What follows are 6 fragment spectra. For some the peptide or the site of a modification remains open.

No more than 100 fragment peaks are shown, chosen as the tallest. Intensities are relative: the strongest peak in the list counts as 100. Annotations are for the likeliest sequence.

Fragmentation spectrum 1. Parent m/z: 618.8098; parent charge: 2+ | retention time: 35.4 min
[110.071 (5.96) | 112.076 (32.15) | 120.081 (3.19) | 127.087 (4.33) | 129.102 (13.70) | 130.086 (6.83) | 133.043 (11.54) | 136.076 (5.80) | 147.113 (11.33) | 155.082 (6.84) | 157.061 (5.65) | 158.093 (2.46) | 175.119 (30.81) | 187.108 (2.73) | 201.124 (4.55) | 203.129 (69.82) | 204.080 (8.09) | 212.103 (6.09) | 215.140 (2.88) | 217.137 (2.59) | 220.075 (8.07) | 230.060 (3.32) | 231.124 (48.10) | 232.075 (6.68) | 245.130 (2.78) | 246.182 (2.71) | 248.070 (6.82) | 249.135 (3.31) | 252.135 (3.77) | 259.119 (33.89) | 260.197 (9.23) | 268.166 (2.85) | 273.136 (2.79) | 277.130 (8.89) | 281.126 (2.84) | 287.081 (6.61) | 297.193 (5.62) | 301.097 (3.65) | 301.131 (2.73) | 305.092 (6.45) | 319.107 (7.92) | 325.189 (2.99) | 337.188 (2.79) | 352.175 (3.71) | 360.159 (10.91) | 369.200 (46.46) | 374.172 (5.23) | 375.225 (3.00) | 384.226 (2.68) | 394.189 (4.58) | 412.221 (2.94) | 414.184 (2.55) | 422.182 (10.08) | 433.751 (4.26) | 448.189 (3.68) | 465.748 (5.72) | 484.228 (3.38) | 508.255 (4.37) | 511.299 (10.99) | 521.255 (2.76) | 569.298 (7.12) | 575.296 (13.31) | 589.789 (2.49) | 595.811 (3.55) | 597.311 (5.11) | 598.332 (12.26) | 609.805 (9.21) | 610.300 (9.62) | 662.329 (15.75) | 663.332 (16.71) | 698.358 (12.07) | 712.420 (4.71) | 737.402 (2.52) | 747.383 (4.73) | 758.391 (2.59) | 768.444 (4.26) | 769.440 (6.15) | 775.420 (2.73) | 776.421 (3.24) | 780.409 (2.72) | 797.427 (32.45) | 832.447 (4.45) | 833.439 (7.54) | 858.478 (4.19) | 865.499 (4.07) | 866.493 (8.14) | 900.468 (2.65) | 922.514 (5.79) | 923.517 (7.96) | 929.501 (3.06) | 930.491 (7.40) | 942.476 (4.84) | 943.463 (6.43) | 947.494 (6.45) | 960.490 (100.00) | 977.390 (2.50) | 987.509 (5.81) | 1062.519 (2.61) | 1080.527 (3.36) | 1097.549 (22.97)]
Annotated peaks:
y1 +R: 175.119
y3 +GH: 369.200
y4 +D: 484.228
y5 +L: 597.311
y6 +T: 698.358
y7 +V: 797.427
y8 +Y: 960.490
y9 +H: 1097.549
b2 +(+42.01)-PH: 277.130
y1-NH3: 158.093
y3-NH3: 352.175
y8-H2O: 942.476
y8-NH3: 943.463
y9-NH3: 1080.527
b2-H2O: 259.119
b3-H2O: 422.182
b4-H2O: 521.255
a1: 112.076
a2: 249.135
parent-H2O++: 609.805
parent-NH3++: 610.300
internal VT: 201.124
internal TL: 215.140
internal HY-CO: 273.136
internal HY: 301.131
imm. H: 110.071
imm. Y: 136.076
Proposed peptide: (+42.01)-PHYVTLDGHR
P(correct): 99%
Share of listed intensity explained: 44%; Observed mass: 1235.605 Da

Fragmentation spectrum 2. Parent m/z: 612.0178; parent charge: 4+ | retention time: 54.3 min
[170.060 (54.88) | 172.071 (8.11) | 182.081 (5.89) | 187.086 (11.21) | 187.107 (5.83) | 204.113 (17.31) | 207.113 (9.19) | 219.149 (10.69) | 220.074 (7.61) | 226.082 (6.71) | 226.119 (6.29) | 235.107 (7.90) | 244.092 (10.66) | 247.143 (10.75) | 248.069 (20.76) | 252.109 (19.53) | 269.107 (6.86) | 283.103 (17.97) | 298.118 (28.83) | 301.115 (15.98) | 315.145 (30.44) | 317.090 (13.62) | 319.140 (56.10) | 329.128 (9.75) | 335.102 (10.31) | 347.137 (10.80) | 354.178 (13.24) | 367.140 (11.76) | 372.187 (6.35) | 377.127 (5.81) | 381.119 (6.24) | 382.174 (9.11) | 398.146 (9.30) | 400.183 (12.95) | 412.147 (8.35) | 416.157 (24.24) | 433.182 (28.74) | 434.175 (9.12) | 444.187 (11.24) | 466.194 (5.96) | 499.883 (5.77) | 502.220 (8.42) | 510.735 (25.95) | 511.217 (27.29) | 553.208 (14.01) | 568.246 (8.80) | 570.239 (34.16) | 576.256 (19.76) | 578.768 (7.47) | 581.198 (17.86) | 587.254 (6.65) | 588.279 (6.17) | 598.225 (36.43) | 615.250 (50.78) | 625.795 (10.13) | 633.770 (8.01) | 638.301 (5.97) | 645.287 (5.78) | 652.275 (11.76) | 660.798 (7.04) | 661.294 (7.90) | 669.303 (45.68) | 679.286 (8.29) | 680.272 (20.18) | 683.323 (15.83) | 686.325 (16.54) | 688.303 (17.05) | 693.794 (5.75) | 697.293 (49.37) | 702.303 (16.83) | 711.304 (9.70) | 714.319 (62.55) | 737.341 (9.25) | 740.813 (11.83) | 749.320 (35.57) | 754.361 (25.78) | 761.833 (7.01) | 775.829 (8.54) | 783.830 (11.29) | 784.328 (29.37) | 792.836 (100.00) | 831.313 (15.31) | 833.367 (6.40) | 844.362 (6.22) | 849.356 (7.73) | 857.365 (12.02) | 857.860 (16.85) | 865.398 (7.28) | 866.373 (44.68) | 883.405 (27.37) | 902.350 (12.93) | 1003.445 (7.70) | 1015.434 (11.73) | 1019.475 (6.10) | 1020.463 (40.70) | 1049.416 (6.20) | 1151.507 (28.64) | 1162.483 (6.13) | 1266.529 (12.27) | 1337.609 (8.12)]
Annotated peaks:
y1 +Y: 182.081
y2 +H: 319.140
y3 +N: 433.182
y4 +H: 570.239
y5 +L: 683.323
y6 +A: 754.361
y7 +E: 883.405
y8 +H: 1020.463
y8++: 510.735
y9 +M: 1151.507
y9++: 576.256
y10++ +V: 625.795
y11 +S: 1337.609
y11++: 669.303
y12++ +C(+57.02): 749.320
y12+++: 499.883
y13++ +S: 792.836
y14++ +F: 866.373
b2 +WQ: 315.145
b3 +Q(+0.98): 444.187
b5 +GN: 615.250
b6 +V: 714.319
y3-NH3: 416.157
y6-NH3: 737.341
y7-H2O: 865.398
y8-NH3: 1003.445
y8-NH3++: 502.220
y11-NH3++: 660.798
y12-NH3++: 740.813
y13-H2O++: 783.830
y13-NH3++: 784.328
y14-H2O++: 857.365
y14-NH3++: 857.860
b2-NH3: 298.118
b5-NH3: 598.225
b6-NH3: 697.293
b7-NH3: 844.362
a5: 587.254
a6: 686.325
internal GN: 172.071
internal SV: 187.107
internal FS-CO: 207.113
internal VF-CO: 219.149
internal SC(+57.02)-CO: 220.074
internal FS: 235.107
internal VF: 247.143
internal SC(+57.02): 248.069
internal HN: 252.109
internal MH: 269.107
internal Q(+0.98)GN: 301.115
internal SC(+57.02)S-H2O: 317.090
internal C(+57.02)SV-H2O: 329.128
internal SC(+57.02)S: 335.102
internal C(+57.02)SV: 347.137
internal MHE: 398.146
internal Q(+0.98)GNV: 400.183
y11-NH3++ isotope: 661.294
Proposed peptide: WQQ(+0.98)GNVFSC(+57.02)SVMHEALHNHY
P(correct): 75%
Other candidates: WQQGN(+0.98)VFSC(+57.02)SVMHEALHNHY [20%]
Observed mass: 2444.042 Da

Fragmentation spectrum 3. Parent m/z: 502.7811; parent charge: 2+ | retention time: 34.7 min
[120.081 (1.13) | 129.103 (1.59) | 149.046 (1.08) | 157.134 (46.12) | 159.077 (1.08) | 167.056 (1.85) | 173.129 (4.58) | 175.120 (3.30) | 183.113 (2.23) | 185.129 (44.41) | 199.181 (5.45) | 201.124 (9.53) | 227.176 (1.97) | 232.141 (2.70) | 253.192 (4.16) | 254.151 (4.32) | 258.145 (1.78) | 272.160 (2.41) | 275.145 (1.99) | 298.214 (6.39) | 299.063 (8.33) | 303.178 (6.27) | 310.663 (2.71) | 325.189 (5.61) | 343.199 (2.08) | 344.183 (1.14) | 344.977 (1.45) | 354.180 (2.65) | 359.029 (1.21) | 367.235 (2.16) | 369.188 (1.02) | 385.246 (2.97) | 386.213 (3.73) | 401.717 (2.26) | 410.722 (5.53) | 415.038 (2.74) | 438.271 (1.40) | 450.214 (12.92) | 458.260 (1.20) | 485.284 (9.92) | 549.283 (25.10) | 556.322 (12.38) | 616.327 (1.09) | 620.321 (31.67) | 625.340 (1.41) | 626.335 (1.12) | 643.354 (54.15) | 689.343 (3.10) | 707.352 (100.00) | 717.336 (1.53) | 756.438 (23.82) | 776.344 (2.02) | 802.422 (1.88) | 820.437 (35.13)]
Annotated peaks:
y1 +R: 175.120
y2 +G: 232.141
y3 +A: 303.178
y4 +M(+15.99): 450.214
y5 +V: 549.283
y5++: 275.145
y6 +A: 620.321
y6++: 310.663
y7 +S: 707.352
y7++: 354.180
y8 +I: 820.437
y8++: 410.722
b2 +AL: 185.129
b3 +I: 298.214
b4 +S: 385.246
y4-CH4SO: 386.213
y5-CH4SO: 485.284
y6-CH4SO: 556.322
y7-CH4SO: 643.354
y7-H2O: 689.343
y8-CH4SO: 756.438
y8-H2O: 802.422
y8-H2O++: 401.717
y9-H2O++: 458.260
b4-H2O: 367.235
b5-H2O: 438.271
a2: 157.134
internal SA: 159.077
internal IS-CO: 173.129
internal IS-H2O: 183.113
internal LI-CO: 199.181
internal IS: 201.124
internal LI: 227.176
internal ISA-H2O: 254.151
internal SAV: 258.145
internal ISA: 272.160
Proposed peptide: ALISAVM(+15.99)AGR
P(correct): 99%
Share of listed intensity explained: 92%; Observed mass: 1003.548 Da

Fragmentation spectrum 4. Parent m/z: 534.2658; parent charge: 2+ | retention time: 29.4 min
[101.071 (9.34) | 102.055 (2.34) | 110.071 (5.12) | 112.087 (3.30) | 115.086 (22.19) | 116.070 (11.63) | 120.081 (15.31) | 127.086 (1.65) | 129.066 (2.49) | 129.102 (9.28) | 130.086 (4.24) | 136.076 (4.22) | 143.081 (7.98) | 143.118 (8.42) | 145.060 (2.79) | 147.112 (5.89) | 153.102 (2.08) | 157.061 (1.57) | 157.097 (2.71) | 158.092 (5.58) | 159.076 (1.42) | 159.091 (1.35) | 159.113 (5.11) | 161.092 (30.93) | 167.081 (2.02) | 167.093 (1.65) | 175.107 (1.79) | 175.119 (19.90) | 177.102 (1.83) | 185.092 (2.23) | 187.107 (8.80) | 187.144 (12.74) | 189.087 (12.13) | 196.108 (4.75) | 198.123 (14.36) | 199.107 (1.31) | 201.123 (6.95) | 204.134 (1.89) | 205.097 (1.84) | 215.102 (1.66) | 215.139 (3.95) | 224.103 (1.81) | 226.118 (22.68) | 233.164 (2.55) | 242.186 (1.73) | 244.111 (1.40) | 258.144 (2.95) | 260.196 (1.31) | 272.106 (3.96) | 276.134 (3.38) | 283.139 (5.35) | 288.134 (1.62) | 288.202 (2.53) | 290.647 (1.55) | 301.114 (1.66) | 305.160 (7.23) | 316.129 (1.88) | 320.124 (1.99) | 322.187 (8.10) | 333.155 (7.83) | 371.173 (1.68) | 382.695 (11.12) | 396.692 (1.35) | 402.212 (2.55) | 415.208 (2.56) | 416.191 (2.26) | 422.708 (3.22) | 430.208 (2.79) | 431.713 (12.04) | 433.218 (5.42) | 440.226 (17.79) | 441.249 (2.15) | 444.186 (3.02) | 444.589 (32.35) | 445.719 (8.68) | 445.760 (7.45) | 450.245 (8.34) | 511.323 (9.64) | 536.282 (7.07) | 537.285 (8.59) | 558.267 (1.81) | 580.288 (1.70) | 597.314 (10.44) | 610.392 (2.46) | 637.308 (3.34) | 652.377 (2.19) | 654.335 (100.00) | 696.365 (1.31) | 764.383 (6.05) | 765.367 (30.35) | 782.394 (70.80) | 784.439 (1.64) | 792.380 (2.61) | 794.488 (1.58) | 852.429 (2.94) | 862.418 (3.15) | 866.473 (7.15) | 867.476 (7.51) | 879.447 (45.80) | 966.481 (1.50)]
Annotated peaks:
y1 +R: 175.119
y2 +F: 322.187
y3 +Q: 450.245
y4 +F: 597.314
y5 +G: 654.335
y6 +Q: 782.394
y7 +P: 879.447
y7++: 440.226
y8 +S: 966.481
b2 +TS: 189.087
y1-NH3: 158.092
y2-NH3: 305.160
y3-NH3: 433.218
y4-NH3: 580.288
y4-NH3++: 290.647
y5-NH3: 637.308
y6-NH3: 765.367
y7-NH3: 862.418
y7-NH3++: 431.713
a2: 161.092
a3: 258.144
internal SP-CO: 157.097
internal SP-H2O: 167.081
internal GF-CO: 177.102
internal SP: 185.092
internal PQ-CO: 198.123
internal GF: 205.097
internal PQ: 226.118
internal FQ: 276.134
internal PQG: 283.139
internal QGF: 333.155
internal PQGF: 430.208
internal PQGFQ: 558.267
imm. Q: 101.071
imm. R-NH3: 112.087
imm. F: 120.081
Proposed peptide: TSPQGFQFR
P(correct): 99%
Share of listed intensity explained: 62%; Observed mass: 1066.517 Da

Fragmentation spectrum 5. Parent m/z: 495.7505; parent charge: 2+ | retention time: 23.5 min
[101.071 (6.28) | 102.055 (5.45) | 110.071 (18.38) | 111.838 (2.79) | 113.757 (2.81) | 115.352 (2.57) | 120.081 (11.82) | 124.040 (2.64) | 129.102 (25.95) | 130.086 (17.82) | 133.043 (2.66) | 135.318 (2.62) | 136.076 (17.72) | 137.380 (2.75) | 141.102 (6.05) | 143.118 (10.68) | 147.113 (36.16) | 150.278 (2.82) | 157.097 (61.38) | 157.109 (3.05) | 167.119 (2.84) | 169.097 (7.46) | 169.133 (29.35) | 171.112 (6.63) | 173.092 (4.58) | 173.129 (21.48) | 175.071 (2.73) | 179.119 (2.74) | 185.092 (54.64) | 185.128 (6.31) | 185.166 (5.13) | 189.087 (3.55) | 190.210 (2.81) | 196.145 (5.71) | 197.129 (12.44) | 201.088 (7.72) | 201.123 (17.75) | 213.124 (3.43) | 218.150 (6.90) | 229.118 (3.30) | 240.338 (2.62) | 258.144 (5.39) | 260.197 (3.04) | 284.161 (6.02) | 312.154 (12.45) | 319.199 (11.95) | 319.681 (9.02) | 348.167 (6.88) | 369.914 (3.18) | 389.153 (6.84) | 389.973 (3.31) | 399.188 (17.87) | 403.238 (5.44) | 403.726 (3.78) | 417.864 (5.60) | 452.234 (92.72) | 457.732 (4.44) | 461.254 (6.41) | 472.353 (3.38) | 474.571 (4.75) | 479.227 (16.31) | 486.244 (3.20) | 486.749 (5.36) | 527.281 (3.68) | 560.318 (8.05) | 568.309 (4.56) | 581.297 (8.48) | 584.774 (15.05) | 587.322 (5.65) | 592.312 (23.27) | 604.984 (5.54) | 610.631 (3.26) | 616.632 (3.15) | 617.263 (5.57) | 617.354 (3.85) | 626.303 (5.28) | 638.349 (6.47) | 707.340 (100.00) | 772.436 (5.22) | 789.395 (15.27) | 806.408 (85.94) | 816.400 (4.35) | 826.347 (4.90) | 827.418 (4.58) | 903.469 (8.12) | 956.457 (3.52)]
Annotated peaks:
y1 +K: 147.113
y2 +A: 218.150
y3 +T: 319.199
y4 +C(+57.02): 479.227
y5 +I: 592.312
y6 +D: 707.340
y7 +V: 806.408
y8 +P: 903.469
y8++: 452.234
b2 +SP: 185.092
b3 +V: 284.161
b4 +D: 399.188
y1-H2O: 129.102
y1-NH3: 130.086
y2-NH3: 201.123
a2: 157.097
parent-H2O++: 486.749
internal PV-CO: 169.133
internal TA: 173.092
internal PV: 197.129
internal DI: 229.118
internal PVD: 312.154
imm. C(cam): 133.043
Proposed peptide: SPVDIC(+57.02)TAK
P(correct): 99%
Share of listed intensity explained: 64%; Observed mass: 989.486 Da

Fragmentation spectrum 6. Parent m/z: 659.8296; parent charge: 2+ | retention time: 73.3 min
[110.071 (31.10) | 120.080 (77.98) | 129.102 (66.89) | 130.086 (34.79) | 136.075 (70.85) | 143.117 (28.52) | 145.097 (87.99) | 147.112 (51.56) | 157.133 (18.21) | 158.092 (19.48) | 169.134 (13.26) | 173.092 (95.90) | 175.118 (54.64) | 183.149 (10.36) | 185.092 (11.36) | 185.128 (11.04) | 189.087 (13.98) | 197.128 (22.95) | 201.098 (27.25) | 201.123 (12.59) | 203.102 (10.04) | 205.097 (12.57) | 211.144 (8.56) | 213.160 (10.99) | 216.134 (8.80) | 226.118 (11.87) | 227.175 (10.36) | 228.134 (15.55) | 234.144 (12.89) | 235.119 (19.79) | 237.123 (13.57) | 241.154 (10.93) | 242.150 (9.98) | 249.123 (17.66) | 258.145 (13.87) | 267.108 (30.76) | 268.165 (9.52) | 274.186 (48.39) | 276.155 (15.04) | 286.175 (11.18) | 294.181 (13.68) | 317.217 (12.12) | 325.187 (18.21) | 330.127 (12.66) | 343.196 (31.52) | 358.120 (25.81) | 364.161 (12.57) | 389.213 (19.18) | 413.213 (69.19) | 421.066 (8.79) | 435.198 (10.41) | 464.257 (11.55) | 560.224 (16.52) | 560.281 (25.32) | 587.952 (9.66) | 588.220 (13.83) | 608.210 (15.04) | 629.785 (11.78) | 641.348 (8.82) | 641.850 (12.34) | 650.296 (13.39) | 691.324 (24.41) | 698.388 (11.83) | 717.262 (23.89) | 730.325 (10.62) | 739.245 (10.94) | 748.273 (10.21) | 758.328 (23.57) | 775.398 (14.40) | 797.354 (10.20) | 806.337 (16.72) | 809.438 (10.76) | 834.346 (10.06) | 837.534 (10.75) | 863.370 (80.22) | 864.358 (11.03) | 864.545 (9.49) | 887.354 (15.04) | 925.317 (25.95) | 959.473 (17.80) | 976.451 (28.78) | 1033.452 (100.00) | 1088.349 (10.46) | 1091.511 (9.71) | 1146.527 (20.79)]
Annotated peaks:
y1 +K: 147.112
y2 +E: 276.155
y3 +H: 413.213
y4 +F: 560.281
y5 +M: 691.324
y7 +GD: 863.370
y8 +I: 976.451
b2 +TA: 173.092
b3 +I: 286.175
b4 +G: 343.196
y1-H2O: 129.102
y1-NH3: 130.086
y2-H2O: 258.145
b3-H2O: 268.165
b4-H2O: 325.187
a2: 145.097
internal GIG: 228.134
internal AIG: 242.150
imm. H: 110.071
imm. F: 120.080
Proposed peptide: TAIGIGDMFHEK
P(correct): 99%
Share of listed intensity explained: 41%; Observed mass: 1317.645 Da

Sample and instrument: Species of origin: Homo sapiens. Acquired with HCD fragmentation.